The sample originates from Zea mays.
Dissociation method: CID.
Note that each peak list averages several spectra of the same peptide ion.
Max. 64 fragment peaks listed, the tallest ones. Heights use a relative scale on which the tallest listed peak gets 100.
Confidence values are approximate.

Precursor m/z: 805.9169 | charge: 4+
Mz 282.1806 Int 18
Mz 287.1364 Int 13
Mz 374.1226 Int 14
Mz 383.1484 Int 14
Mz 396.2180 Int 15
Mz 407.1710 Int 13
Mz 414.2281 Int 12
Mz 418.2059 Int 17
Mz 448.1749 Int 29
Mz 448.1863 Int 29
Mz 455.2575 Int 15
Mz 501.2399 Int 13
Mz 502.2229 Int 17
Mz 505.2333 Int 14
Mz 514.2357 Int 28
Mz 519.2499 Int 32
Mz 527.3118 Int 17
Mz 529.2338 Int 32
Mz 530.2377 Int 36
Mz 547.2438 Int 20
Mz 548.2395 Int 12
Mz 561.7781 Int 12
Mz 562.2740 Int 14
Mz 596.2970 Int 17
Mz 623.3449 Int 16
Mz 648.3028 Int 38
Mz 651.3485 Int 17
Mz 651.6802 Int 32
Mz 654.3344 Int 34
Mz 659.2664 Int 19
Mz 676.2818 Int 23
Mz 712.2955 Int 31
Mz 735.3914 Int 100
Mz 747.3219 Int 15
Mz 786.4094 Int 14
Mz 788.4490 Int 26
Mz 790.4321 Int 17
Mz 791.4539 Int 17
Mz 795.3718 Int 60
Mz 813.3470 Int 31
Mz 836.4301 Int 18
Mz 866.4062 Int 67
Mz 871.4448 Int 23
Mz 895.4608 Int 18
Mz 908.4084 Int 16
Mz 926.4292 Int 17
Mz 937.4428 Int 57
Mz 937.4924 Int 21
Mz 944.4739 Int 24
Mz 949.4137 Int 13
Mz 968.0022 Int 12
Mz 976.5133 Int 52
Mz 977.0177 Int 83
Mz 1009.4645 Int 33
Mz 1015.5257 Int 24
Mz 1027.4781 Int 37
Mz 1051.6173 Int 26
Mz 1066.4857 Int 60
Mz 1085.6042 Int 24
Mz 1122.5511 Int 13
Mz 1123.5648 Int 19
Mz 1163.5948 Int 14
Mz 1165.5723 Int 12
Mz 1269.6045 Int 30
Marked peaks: 282.1806 = PLA internal; 396.2180 = PLAN internal; 407.1710 = b7++; 455.2575 = PPLF internal; 505.2333 = b9-H2O++; 514.2357 = b9++; 561.7781 = b10-H2O++; 562.2740 = b10-H2O++ iso1; 623.3449 = y5; 651.3485 = y18+++; 651.6802 = y18+++ iso1; 712.2955 = b6; 735.3914 = y13++; 786.4094 = y6; 813.3470 = b7; 871.4448 = y16++; 908.4084 = b8-H2O; 926.4292 = b8; 944.4739 = y8; 968.0022 = y18-NH3++; 976.5133 = y18++; 977.0177 = y18++ iso1; 1009.4645 = b9-H2O; 1015.5257 = y9; 1027.4781 = b9; 1122.5511 = b10-H2O; 1269.6045 = b11
First choice: LC(+57.02)SHDVTLTLEPLANSPPLFAGTYTLHPR
Conf.: 90%
Calculated mass: 3219.6387 Da | Order not fixed by the main ion series: L1-V6, L10-E11, P12-L13, A14-S16, P17-F20, G22-T23, T25-R29